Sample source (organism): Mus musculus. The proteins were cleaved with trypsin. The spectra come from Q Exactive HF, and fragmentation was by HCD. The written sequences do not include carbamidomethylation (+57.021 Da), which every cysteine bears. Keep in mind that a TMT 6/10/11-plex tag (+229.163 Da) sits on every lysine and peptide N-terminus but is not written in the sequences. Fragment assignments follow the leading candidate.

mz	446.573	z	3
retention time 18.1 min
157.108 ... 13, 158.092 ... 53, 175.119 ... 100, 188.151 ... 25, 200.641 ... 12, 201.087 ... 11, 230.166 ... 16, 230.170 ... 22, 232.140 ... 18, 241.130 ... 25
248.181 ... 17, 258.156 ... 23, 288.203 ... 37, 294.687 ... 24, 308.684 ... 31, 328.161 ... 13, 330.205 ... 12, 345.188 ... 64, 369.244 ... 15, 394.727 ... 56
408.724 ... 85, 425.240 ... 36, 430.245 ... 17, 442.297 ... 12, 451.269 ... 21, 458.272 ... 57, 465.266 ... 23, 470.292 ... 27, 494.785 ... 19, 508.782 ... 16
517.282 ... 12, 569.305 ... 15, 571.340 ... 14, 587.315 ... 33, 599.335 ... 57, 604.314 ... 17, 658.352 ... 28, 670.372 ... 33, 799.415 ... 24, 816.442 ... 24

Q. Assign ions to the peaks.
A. 157.108 (y1-H2O+), 158.092 (y1-NH3+), 175.119 (y1+), 201.087 (internal EA), 230.170 (intact tag), 258.156 (y2-CH4SO+), 308.684 (b3++), 345.188 (y3-CH4SO+), 408.724 (b5++), 425.240 (precursor-CH4SO+++), 458.272 (y4-CH4SO+), 465.266 (b6++), 470.292 (b2-NH3+), 508.782 (b7++), 587.315 (y5-CH4SO+), 599.335 (b3-NH3+), 658.352 (y6-CH4SO+), 670.372 (b4-NH3+), 799.415 (b5-NH3+), 816.442 (b5+)

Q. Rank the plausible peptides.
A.
#1 RTEAELSM[Oxidation]R - 0.99

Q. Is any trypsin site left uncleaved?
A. 1, after R1.

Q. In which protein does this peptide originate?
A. SRC kinase signaling inhibitor 1 (Srcin1, A0A571BG39), residues 689 to 697.

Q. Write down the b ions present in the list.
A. b3, b5, b6 and b7.